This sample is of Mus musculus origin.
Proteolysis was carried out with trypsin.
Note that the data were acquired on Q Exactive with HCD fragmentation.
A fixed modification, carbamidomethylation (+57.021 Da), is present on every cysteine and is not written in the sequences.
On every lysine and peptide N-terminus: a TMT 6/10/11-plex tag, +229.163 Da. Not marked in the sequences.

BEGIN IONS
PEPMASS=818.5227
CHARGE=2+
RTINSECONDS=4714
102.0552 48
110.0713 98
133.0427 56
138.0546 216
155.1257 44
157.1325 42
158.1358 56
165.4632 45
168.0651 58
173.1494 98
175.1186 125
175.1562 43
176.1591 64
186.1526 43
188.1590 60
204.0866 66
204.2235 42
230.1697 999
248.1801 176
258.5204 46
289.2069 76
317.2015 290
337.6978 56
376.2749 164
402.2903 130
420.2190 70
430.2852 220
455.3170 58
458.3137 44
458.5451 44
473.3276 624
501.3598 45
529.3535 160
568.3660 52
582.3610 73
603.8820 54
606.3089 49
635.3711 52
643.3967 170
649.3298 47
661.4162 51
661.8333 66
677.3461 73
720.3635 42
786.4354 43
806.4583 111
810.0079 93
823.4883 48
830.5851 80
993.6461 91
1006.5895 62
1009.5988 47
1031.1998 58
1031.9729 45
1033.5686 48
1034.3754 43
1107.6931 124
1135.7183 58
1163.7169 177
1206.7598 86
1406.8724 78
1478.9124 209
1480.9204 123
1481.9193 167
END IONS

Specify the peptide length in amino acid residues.
The peptide has 8 residues.

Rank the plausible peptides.
#1 SIVNYKPK (99%)

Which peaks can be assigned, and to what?
whole tag 230.17
y2 473.33
b1 317.20
b2 430.29
b6 1163.72
b4 643.40
y1 376.27
b3 529.35
a2 402.29
y5 1107.69
b5 806.46
precursor-NH3(2+) 810.01
y4 993.65
y6 1206.76
y3 830.59
a1 289.21
b6(2+) 582.36
a6 1135.72
y2-H2O 455.32
y6(2+) 603.88
int(NYK) 635.37
a3 501.36

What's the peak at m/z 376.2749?
It is y1 at m/z 376.2749: the last residue (K), charge 1+.